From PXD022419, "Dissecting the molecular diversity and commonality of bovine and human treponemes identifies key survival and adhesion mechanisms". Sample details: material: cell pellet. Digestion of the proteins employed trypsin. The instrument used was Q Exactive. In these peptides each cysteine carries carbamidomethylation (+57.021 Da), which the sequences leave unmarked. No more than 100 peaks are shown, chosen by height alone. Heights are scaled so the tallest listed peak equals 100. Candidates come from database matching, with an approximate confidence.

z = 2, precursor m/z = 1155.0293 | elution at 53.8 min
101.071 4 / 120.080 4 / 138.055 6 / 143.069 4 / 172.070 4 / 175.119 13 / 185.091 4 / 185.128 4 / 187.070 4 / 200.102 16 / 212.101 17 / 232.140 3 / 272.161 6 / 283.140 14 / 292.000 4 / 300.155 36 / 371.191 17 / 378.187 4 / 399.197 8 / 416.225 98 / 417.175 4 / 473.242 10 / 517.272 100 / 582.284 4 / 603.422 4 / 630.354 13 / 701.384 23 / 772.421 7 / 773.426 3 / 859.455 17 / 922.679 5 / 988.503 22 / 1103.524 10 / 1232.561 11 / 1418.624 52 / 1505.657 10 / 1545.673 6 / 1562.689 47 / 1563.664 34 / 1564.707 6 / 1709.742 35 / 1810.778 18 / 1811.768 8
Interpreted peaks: 101.071 Q immonium, 120.080 F immonium, 175.119 y1, 185.091 internal PS, 185.128 internal IA, 187.070 b2, 200.102 internal AQ, 232.140 y2, 272.161 a3, 300.155 b3, 371.191 b4, 399.197 y4-NH3, 416.225 y4, 517.272 y5, 582.284 b6-H2O, 630.354 y6, 701.384 y7, 772.421 y8, 773.426 y8 M+1, 859.455 y9, 988.503 y10, 1103.524 y11, 1232.561 y12, 1418.624 y14, 1505.657 y15, 1545.673 y16-NH3, 1562.689 y16, 1709.742 y17, 1810.778 y18, 1811.768 y18 M+1
Rank 1: ADIAQTFGSGEEDESAAITPSGR [99%]
Modified residues: none
Elemental formula: C95H149N27O40
Matched intensity: 84%
Bond coverage: 19 of 22
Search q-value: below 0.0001
From protein: Cytoplasmic filament protein A (HMPREF9195_01618, A0AA87TEN0)
Protein positions: 601-623
Observed mass: 2308.044 Da
Stretches of unproven order: A1-D2, G10-E11, P20-S21